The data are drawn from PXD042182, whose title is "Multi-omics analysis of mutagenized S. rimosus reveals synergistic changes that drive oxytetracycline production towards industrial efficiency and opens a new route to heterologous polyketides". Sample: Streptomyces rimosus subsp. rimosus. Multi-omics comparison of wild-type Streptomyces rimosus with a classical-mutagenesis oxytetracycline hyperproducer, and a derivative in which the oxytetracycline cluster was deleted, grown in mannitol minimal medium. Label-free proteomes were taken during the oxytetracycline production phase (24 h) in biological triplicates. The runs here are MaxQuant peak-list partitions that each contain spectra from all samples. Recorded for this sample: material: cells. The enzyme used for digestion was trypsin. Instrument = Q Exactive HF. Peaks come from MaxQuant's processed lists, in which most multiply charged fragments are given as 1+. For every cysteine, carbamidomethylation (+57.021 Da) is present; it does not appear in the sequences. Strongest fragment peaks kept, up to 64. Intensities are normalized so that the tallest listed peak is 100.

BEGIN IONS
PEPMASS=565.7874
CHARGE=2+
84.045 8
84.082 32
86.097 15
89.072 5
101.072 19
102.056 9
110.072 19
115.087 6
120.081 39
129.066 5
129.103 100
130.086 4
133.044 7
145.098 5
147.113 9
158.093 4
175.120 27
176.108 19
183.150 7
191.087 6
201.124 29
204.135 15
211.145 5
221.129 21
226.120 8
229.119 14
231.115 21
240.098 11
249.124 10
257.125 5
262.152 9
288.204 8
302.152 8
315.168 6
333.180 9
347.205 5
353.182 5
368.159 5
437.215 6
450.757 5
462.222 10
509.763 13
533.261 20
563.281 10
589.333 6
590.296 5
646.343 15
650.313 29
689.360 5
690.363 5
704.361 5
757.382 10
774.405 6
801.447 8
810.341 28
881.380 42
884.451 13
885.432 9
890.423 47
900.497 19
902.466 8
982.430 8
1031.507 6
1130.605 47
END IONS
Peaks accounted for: 147.113 [y1+ +K], 204.135 [y2+ +G], 333.180 [y3+ +E], 462.222 [y4+ +E], 533.261 [y5+ +A], 646.343 [y6+ +L], 774.405 [y7+ +Q], 902.466 [y8+ +Q], 1031.507 [y9+ +E], 229.119 [b2+ +VE], 129.103 [y1-H2O+], 130.086 [y1-NH3+], 315.168 [y3-H2O+], 757.382 [y7-NH3+], 884.451 [y8-H2O+], 885.432 [y8-NH3+], 201.124 [a2+], 84.045 [immonium E-H2O], 84.082 [immonium K-NH3], 86.097 [immonium L/I], 101.072 [immonium Q], 102.056 [immonium E]
Putative peptide: VEQQLAEEGK (99%)
Mods: none; Chemical formula: C47H79N13O19; Calculated mass: 1129.5615 Da; Precursor error: -1.1 ppm; Share of listed intensity explained: 39%; Cleavages seen: 9 of 9; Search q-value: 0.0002